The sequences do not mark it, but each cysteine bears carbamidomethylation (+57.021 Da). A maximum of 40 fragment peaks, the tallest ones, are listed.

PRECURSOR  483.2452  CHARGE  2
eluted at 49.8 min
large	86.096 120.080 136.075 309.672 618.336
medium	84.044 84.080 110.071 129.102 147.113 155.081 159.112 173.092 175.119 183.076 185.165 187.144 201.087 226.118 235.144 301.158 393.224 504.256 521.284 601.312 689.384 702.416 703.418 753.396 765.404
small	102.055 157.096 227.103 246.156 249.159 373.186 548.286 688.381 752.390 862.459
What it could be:
* EAFPQFAR, probability 0.99
Formula: C45H64N12O12
Precursor mass error: -0.8 ppm
Explained intensity: 65%
Bonds covered: 6 of 7
Source protein: Ubiquitin carboxyl-terminal hydrolase (TGME49_311090, A0A125YG10)
Residues: 199-206
Protein's organism: Toxoplasma gondii
Measured neutral mass: 964.476 Da
Assignments:
- immonium E-H2O, 84.04
- a1, 102.06
- immonium F, 120.08
- a2, 173.09
- y1, 175.12
- b2-H2O, 183.08
- b2, 201.09
- int. PQ, 226.12
- y2, 246.16
- y5-NH3^2, 301.16
- y5^2, 309.67
- int. FPQ, 373.19
- y3, 393.22
- y4-NH3, 504.26
- y4, 521.28
- y5-NH3, 601.31
- y5, 618.34
- y6, 765.40

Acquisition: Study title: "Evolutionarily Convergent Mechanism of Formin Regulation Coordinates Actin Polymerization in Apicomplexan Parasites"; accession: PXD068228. Organism of origin: Toxoplasma gondii ME49. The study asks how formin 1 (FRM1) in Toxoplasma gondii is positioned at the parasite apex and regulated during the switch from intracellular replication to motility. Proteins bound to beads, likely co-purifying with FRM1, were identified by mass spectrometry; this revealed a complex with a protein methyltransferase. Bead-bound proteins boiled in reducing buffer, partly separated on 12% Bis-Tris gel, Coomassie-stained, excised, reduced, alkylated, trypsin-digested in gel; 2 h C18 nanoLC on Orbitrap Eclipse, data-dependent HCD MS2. Conditions of this sample: strain: ME49; extract: in-gel tryptic digest. Proteins were proteolysed with trypsin. The data come from Orbitrap Eclipse.